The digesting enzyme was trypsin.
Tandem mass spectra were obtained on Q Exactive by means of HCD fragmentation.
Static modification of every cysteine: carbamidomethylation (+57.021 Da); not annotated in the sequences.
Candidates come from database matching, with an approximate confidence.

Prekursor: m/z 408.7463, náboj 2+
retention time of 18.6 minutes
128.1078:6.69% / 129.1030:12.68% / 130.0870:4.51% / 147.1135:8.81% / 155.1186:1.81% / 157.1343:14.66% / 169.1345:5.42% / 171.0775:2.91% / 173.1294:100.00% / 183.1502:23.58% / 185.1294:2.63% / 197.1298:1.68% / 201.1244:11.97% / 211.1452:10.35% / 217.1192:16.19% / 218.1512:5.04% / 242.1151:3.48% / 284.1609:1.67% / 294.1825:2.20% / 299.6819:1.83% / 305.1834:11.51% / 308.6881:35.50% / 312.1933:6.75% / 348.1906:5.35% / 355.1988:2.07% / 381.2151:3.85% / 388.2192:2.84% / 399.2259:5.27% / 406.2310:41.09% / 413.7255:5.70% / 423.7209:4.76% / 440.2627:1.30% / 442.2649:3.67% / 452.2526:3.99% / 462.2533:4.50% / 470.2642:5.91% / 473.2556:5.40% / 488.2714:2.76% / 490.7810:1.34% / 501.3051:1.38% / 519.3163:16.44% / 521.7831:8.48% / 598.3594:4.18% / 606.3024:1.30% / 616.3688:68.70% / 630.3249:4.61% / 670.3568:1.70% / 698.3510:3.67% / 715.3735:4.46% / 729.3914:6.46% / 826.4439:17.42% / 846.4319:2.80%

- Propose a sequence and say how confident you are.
  1) TVPITSAK | 99%

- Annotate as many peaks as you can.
  147.1135	y1+
218.1512	y2+
305.1834	y3+
406.2310	y4+
519.3163	y5+
616.3688	y6+
308.6881	y6++
201.1244	b2+
129.1030	y1-H2O+
130.0870	y1-NH3+
388.2192	y4-H2O+
501.3051	y5-H2O+
598.3594	y6-H2O+
299.6819	y6-H2O++
173.1294	a2+
169.1345	int(VP-CO)
183.1502	int(PI-CO)
197.1298	int(VP)
211.1452	int(PI)
294.1825	int(PIT-H2O)
312.1933	int(PIT)
399.2259	int(PITS)
470.2642	int(PITSA)

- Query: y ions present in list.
  y1, y2, y3, y4, y5 and y6.

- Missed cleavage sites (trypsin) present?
  Zero missed sites.